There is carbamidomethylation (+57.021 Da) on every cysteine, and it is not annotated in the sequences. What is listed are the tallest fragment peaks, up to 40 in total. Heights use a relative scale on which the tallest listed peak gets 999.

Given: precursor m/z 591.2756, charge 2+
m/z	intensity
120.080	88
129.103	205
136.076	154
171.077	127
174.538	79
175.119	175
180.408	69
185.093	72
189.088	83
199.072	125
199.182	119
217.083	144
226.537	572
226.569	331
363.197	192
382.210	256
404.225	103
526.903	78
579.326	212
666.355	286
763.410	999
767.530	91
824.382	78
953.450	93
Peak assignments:
* 175.12 = y1 +R
* 579.33 = y5
* 666.36 = y6 +S
* 763.41 = y7 +P
* 382.21 = y7++
* 217.08 = b2 +ES
* 199.07 = b2-H2O
* 189.09 = a2
* 185.09 = PS internal
* 120.08 = F immonium
Candidates, best first:
1. ESSDPSGFLSR 99%
Formula: C49H76N14O20
Theoretical neutral mass: 1180.5360 Da
Precursor error: +0.5 ppm
Intensity explained: 52%
Backbone bonds with an ion: 5 of 10
Precursor neutral mass: 1180.537 Da
Order taken from the database: E1-S2, S3-D4, G7-S10

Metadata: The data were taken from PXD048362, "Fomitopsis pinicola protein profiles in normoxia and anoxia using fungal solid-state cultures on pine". The sample was taken from Fomitopsis pinicola. Proteins were cut into peptides with trypsin. Note that the instrument was Orbitrap Exploris 480.